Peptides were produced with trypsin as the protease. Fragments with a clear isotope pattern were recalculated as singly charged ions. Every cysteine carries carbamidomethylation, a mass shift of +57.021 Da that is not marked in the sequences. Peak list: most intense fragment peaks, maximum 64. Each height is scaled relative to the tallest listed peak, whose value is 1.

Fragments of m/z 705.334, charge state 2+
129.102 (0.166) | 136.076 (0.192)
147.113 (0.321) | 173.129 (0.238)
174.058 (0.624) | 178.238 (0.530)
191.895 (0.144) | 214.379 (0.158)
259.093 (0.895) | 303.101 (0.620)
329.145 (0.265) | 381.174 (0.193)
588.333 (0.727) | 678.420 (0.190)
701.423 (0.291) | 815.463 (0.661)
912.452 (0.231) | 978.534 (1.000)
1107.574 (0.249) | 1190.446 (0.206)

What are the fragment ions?
147.11 y1, 588.33 y5, 701.42 y6, 815.46 y7, 978.53 y8, 1107.57 y9, 174.06 b1, 303.10 b2, 129.10 y1-H2O, 259.09 int EE, 329.15 int NDV, 136.08 Y immonium

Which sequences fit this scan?
(ac)-MEEYNINDVLK [almost certain]